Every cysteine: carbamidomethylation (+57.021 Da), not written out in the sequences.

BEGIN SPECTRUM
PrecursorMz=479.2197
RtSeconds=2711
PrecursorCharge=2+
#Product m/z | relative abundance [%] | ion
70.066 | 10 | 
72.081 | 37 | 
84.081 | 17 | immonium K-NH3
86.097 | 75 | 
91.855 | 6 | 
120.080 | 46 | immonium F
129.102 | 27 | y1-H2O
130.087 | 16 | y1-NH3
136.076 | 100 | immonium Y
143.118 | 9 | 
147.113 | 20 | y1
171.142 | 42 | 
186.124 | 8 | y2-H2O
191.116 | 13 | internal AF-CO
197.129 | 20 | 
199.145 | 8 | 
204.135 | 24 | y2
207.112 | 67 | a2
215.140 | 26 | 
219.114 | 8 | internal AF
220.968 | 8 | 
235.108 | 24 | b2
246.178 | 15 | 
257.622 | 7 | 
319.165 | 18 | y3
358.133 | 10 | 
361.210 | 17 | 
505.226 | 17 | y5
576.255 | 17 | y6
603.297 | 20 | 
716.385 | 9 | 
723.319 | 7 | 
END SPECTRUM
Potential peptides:
1. YAFAGEDGK, high
Mods: none
Molecular formula: C43H60N10O15
Calculated mass: 956.4240 Da
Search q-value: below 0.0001
Protein: Maltooligosaccharide ABC transporter solute-binding lipoprotein (malX, P59213)
Organism: Streptococcus pneumoniae
Measured neutral mass: 956.425 Da
Order not shown by the fragments: Y1-A2, G5-E6

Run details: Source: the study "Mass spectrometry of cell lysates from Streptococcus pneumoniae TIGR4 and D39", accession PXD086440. The study covers Streptococcus pneumoniae TIGR4 and Streptococcus pneumoniae D39. The peptides come from proteins digested with trypsin. Spectra were acquired on Q Exactive HF.